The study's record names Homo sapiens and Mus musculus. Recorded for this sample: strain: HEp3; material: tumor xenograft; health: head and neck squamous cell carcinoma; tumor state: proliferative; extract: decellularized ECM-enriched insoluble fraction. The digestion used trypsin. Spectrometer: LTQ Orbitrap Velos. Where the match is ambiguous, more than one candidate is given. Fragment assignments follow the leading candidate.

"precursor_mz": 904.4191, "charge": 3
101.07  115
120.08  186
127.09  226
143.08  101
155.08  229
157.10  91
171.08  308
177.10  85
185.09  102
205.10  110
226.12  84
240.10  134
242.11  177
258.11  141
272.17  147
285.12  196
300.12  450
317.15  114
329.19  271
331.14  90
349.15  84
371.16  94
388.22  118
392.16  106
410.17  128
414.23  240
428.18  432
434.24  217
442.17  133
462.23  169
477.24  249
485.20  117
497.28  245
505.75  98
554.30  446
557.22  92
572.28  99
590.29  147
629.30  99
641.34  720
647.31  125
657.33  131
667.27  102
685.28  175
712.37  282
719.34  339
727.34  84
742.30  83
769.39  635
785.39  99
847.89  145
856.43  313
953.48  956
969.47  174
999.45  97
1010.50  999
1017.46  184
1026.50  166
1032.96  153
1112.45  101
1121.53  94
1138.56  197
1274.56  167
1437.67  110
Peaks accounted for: y2+ (272.17); y3+ (329.19); y5+ (497.28); y6+ (554.30); y7+ (641.34); y8+ (712.37); y9+ (769.39); y10+ (856.43); y11+ (953.48); y11++ (477.24); y12+ (1010.50); y12++ (505.75); y13+ (1138.56); y16+ (1437.67); y16++ (719.34); y19++ (847.89); y23++ (1032.96); b2+ (205.10); b4+ (349.15); b5+ (462.23); b6+ (590.29); b7+ (647.31); b11+ (1017.46); b14+ (1274.56); y13-NH3+ (1121.53); b4-H2O+ (331.14); b6-H2O+ (572.28); b7-H2O+ (629.30); b11-H2O+ (999.45); a2+ (177.10); a5+ (434.24); int. GP-CO (127.09); int. GP[Oxidation]-CO (143.08); int. GP (155.08); int. PS-CO (157.10); int. GP[Oxidation] (171.08); int. PS (185.09); int. GPA (226.12); int. EQ-H2O (240.10); int. GPS (242.11); int. EQ (258.11); int. P[Oxidation]GE (300.12); int. P[Oxidation]P[Oxidation]GS (371.16); int. P[Oxidation]GEQ (428.18); int. P[Oxidation]GEQG (485.20); int. P[Oxidation]GSP[Oxidation]GE (557.22); imm(Q) (101.07); imm(F) (120.08)
Best candidate: GFSGLQGP[Oxidation]P[Oxidation]GSP[Oxidation]GSP[Oxidation]GEQGPSGASGPAGPR
Probability: 35%